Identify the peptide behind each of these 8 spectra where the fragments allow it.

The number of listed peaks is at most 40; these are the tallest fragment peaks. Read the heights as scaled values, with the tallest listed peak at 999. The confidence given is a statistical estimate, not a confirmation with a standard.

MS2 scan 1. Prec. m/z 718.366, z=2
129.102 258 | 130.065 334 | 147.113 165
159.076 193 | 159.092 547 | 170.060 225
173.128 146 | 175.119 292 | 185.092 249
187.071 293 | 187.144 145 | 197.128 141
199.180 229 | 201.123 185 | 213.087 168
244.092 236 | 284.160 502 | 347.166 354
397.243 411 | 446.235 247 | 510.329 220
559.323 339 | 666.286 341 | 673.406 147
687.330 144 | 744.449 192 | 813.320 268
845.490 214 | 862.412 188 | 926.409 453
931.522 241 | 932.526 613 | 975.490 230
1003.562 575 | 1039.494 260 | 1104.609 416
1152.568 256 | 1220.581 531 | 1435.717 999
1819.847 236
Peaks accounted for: {"y(1)+ +K": 147.113, "y(8)+": 666.286, "y(9)+ +M[+15.9949]": 813.320, "y(10)+ +L": 926.409, "y(11)+ +L": 1039.494, "y(12)+ +L": 1152.568, "b(2)+ +SP": 185.092, "b(3)+ +V": 284.160, "b(4)+ +L": 397.243, "b(5)+ +L": 510.329, "y(1)-H2O+": 129.102, "y(10)-CH4SO+": 862.412, "y(11)-CH4SO+": 975.490}
Rank 1: SPVLLLM[+15.9949]GGGM[+31.9898]GAGK
Confidence: 85%
Elemental formula: C60H106N16O20S2
Calculated monoisotopic mass: 1434.7211 Da
Precursor neutral mass: 1434.717 Da
Stretches of unproven order: S1-P2, G8-G14

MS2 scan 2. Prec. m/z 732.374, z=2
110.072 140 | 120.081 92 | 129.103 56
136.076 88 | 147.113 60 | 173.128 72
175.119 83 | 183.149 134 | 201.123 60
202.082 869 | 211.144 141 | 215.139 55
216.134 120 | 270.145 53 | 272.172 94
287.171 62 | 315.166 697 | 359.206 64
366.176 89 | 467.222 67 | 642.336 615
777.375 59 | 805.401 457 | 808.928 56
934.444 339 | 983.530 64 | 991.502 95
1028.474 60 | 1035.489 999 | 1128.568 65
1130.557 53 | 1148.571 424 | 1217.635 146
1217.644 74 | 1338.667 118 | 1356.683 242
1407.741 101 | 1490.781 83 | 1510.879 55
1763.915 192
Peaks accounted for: {"y(1)+ +R": 175.119, "y(2)+ +P": 272.172, "y(3)+ +S": 359.206, "y(5)+ +PW": 642.336, "y(6)+ +Y": 805.401, "y(7)+ +E": 934.444, "y(8)+ +T": 1035.489, "y(9)+ +L": 1148.571, "b(2)+ +SN": 202.082, "b(3)+ +L": 315.166, "y(9)-H2O+": 1130.557, "a(3)+": 287.171, "int(LT)": 215.139, "immonium Y": 136.076}
Rank 1: SNLLTEYPWSPR selected as M+1
Confidence: 99%
Elemental formula: C67H99N17O20
Calculated monoisotopic mass: 1461.7252 Da
Precursor neutral mass: 1462.733 Da (M+1 peak)
Stretches of unproven order: S1-N2, P8-W9

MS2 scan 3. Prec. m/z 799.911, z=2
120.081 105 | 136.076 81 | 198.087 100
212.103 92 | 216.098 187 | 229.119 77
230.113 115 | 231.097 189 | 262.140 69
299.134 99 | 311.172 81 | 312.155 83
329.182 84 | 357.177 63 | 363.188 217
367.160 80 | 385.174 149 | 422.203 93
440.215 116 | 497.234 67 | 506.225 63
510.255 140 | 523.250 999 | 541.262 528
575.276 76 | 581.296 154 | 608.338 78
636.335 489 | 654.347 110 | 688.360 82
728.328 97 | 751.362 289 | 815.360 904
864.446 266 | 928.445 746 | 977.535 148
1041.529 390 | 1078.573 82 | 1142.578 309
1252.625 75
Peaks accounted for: {"y(2)+ +S[+27.9949]K": 262.140, "y(3)+ +T": 363.188, "y(4)+ +F": 510.255, "y(5)+ +A": 581.296, "y(6)+ +M[+15.9949]": 728.328, "y(7)+ +S": 815.360, "y(8)+ +I": 928.445, "y(9)+ +L": 1041.529, "y(10)+ +T": 1142.578, "b(3)+ +QLS": 329.182, "y(7)-CH4SO+": 751.362, "y(8)-CH4SO+": 864.446, "y(9)-CH4SO+": 977.535, "y(10)-CH4SO+": 1078.573, "y(11)-H2O+": 1252.625, "b(3)-H2O+": 311.172, "b(3)-NH3+": 312.155, "b(4)-NH3+": 440.215, "b(5)-NH3+": 541.262, "b(6)-NH3+": 654.347, "int(SQ-H2O)": 198.087, "int(QT-H2O)": 212.103, "int(SQ)": 216.098, "int(QT)": 230.113, "immonium F": 120.081}
Rank 1: QLSQTLISM[+15.9949]AFTS[+27.9949]K
Confidence: 80%
Precursor neutral mass: 1597.807 Da

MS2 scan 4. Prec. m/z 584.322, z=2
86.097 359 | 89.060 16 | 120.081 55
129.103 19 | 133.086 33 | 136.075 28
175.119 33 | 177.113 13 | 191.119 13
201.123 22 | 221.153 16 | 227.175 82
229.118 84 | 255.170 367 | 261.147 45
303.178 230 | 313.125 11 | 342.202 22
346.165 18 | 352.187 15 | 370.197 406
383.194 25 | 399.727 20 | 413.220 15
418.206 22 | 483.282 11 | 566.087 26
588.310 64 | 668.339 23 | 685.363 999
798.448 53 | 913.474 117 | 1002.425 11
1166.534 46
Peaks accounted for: {"y(1)+ +R": 175.119, "y(2)+ +Q": 303.178, "y(3)+ +D": 418.206, "y(5)+ +GL": 588.310, "y(6)+ +P": 685.363, "y(7)+ +L": 798.448, "y(7)++": 399.727, "y(8)+ +D": 913.474, "b(2)+ +[+27.9949]-LI": 255.170, "b(3)+ +D": 370.197, "b(4)+ +L": 483.282, "y(6)-NH3+": 668.339, "b(3)-H2O+": 352.187, "a(2)+": 227.175, "a(3)+": 342.202, "int(ID-CO)": 201.123, "int(ID)": 229.118, "int(DLPG)": 383.194, "immonium L/I": 86.097}
Rank 1: [+27.9949]-LIDLPGLDQR
Confidence: 85%
Elemental formula: C51H86N14O17
Calculated monoisotopic mass: 1166.6295 Da
Precursor neutral mass: 1166.629 Da
Stretches of unproven order: L1-I2, G6-L7

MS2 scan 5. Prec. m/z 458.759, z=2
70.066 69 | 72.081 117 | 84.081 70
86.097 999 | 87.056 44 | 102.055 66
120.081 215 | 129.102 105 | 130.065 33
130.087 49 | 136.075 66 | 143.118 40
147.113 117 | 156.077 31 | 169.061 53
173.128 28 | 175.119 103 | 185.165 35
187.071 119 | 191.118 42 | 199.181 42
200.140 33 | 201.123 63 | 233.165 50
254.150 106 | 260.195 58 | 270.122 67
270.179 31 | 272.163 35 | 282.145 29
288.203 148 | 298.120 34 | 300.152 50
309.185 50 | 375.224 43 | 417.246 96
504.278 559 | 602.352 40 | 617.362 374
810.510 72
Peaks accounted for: {"y(1)+ +R": 175.119, "y(2)+ +L": 288.203, "y(3)+ +E": 417.246, "y(4)+ +S": 504.278, "y(5)+ +L": 617.362, "y(5)++": 309.185, "b(2)+ +EG": 187.071, "b(3)+ +I": 300.152, "b(2)-H2O+": 169.061, "b(3)-H2O+": 282.145, "a(1)+": 102.055, "a(3)+": 272.163, "int(LS-CO)": 173.128, "int(LS)": 201.123, "immonium L/I": 86.097}
Rank 1: EGILSELR
Confidence: 99%
Elemental formula: C39H69N11O14
Calculated monoisotopic mass: 915.5025 Da
Precursor neutral mass: 915.503 Da
Stretches of unproven order: E1-G2

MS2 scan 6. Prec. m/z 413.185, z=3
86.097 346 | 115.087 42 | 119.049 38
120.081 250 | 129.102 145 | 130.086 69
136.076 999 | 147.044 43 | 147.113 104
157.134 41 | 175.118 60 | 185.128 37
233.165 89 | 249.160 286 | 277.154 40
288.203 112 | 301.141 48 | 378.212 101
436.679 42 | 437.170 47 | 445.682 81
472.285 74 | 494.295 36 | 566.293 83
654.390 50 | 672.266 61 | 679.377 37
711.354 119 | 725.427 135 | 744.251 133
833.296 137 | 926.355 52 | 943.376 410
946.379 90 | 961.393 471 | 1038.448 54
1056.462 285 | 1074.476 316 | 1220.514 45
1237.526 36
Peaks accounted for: {"y(1)+ +K": 147.113, "y(4)+ +FSI": 494.295, "y(8)++": 445.682, "y(9)+ +A": 961.393, "y(10)+ +L": 1074.476, "b(2)+ +YL": 277.154, "b(7)+": 744.251, "y(1)-H2O+": 129.102, "y(1)-NH3+": 130.086, "y(8)-H2O++": 436.679, "y(8)-NH3++": 437.170, "y(9)-H2O+": 943.376, "y(10)-H2O+": 1056.462, "a(2)+": 249.160, "int(LA-CO)": 157.134, "int(LA)": 185.128, "immonium L/I": 86.097, "immonium F": 120.081, "immonium Y": 136.076}
Rank 1: YLAAGDDFSIK and a calcium ion in place of two protons (+37.947 Da), position not fixed by the fragments
Confidence: 90%
Precursor neutral mass: 1236.533 Da

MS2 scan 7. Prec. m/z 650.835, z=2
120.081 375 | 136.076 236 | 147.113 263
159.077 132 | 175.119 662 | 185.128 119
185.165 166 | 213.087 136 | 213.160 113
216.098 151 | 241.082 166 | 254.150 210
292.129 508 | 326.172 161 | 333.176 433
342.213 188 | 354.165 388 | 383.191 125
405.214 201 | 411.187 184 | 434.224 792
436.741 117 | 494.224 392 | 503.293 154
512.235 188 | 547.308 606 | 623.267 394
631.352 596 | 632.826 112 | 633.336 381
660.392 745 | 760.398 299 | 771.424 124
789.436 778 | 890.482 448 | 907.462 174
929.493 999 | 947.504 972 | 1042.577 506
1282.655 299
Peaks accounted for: {"y(1)+ +K": 147.113, "y(3)+ +GE": 333.176, "y(4)+ +T": 434.224, "y(5)+ +L": 547.308, "y(6)+ +L": 660.392, "y(7)+ +E": 789.436, "y(8)+ +T": 890.482, "y(9)+ +G": 947.504, "b(2)+ +EE[-18.0106]": 241.082, "b(3)+ +L": 354.165, "b(4)+ +G": 411.187, "b(5)+ +T": 512.235, "y(7)-H2O+": 771.424, "y(8)-H2O++": 436.741, "y(9)-H2O+": 929.493, "y(10)-H2O+": 1042.577, "b(5)-H2O+": 494.224, "b(6)-H2O+": 623.267, "a(2)+": 213.087, "a(3)+": 326.172, "a(4)+": 383.191, "int(GT)": 159.077}
Rank 1: EE[-18.0106]LGTELLTGEK
Confidence: 25%
Also possible: E[-18.0106]ELGTELLTGEK (confidence 25%); EELGT[-18.0106]ELLTGEK (confidence 20%); EELGTE[-18.0106]LLTGEK (confidence 5%)
Same sequence; the site is what is uncertain.
Precursor neutral mass: 1299.655 Da

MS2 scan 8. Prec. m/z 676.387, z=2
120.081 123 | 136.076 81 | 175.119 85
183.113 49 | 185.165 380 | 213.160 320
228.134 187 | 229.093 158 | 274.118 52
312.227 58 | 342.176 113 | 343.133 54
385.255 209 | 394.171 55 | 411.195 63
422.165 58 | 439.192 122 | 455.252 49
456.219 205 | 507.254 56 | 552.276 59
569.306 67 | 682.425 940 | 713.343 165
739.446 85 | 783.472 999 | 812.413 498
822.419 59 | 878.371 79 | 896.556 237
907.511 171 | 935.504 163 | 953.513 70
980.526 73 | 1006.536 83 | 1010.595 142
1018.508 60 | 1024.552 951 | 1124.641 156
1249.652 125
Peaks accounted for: {"y(1)+ +R": 175.119, "y(3)+ +PL": 385.255, "y(6)+ +PSL": 682.425, "y(7)+ +T": 783.472, "y(8)+ +I": 896.556, "y(9)+ +N": 1010.595, "y(10)+ +N": 1124.641, "b(2)+ +LN": 228.134, "b(3)+ +N": 342.176, "b(4)+ +N": 456.219, "b(5)+ +I": 569.306, "b(4)-NH3+": 439.192, "b(5)-NH3+": 552.276, "int(NN)": 229.093, "int(NNN)": 343.133}
Rank 1: LNNNITPSLPLR
Confidence: 99%
Elemental formula: C59H102N18O18
Calculated monoisotopic mass: 1350.7619 Da
Precursor neutral mass: 1350.759 Da
Stretches of unproven order: L1-N2, P7-L9, P10-L11

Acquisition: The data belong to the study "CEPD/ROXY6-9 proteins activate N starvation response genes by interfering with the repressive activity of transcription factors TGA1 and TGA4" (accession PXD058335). In terms of species, the sample is from Arabidopsis thaliana. Digestion: trypsin. The experiment used Q Exactive HF as its mass spectrometer. The software merged each recognised isotope cluster into one peak at charge 1.